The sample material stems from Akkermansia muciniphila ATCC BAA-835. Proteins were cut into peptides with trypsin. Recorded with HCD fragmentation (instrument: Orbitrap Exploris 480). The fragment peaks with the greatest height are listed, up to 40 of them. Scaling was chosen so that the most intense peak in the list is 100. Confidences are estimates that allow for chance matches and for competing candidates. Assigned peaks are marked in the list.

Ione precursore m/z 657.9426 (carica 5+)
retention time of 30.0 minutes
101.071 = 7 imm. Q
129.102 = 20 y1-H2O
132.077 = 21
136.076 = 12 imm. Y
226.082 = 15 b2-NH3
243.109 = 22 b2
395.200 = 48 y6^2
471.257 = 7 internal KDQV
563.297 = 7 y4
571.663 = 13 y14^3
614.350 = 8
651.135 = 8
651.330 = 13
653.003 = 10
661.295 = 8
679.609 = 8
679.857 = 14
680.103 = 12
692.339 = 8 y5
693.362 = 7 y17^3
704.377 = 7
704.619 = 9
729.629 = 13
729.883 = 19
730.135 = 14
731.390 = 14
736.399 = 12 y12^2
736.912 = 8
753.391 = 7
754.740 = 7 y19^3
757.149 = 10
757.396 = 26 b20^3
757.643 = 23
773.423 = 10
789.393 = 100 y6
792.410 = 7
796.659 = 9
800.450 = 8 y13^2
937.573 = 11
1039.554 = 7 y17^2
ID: NQQTVANHMAIYSDLKVLKDQVPEEMRK
Posterior probability: 90%
Alternative assignments: -
Mods: none; Elemental formula: C141H233N41O45S2; Calculated mass: 3284.6646 Da; Mass error: +3.7 ppm; Matched intensity: 55%; Bonds covered: 10 of 27; Organism: Akkermansia muciniphila; Order taken from the database: N1-Q2, Q3-M9, A10-I11, Y12-D14, V17-D20, Q21-V22, E25-K28